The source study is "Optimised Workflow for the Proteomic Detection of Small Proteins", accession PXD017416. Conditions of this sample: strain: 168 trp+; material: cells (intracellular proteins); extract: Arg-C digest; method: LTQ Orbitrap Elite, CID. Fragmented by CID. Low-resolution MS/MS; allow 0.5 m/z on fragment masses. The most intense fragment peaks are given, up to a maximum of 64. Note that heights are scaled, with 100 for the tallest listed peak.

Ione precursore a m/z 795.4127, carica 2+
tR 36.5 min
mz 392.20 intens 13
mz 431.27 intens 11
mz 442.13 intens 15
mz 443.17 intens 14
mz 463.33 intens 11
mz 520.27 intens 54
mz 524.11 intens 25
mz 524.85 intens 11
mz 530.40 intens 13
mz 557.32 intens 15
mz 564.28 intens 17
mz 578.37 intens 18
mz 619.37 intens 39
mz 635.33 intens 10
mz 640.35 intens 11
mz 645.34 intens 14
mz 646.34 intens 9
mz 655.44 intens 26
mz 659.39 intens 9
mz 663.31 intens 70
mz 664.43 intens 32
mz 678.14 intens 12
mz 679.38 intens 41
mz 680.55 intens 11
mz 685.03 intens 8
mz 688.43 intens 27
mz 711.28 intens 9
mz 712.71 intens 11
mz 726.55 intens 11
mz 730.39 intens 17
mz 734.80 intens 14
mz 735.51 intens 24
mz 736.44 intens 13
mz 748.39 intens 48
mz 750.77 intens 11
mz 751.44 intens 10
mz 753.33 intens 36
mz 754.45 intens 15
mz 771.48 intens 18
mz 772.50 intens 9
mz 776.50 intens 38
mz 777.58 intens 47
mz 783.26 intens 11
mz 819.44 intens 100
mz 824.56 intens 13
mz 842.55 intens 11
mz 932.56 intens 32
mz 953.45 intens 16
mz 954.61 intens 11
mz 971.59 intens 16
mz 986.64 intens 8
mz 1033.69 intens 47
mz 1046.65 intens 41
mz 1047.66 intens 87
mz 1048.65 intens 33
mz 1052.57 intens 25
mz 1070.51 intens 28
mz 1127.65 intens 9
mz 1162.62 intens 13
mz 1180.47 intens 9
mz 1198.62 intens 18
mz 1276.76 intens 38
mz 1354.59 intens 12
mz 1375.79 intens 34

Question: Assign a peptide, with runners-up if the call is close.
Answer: TIVNETIAEVGASSKA
Match confidence: 90%
Alternatives: none

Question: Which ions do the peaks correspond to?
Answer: y4 = 392.20, y5 = 463.33, y6 = 520.27, b5 = 557.32, y7 = 619.37, b6-H2O = 640.35, y14 2+ = 688.43, y8-H2O = 730.39, y8 = 748.39, b7 = 771.48, b7 iso1 = 772.50, y9 = 819.44, b8-H2O = 824.56, b8 = 842.55, y10 = 932.56, b9-H2O = 953.45, b9-H2O iso1 = 954.61, b9 = 971.59, y11 = 1033.69, b10-H2O = 1052.57, b10 = 1070.51, b11 = 1127.65, y12 = 1162.62, b12 = 1198.62, y13 = 1276.76, y14 = 1375.79

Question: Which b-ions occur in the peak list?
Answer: b5, b7, b8, b9, b10, b11 and b12.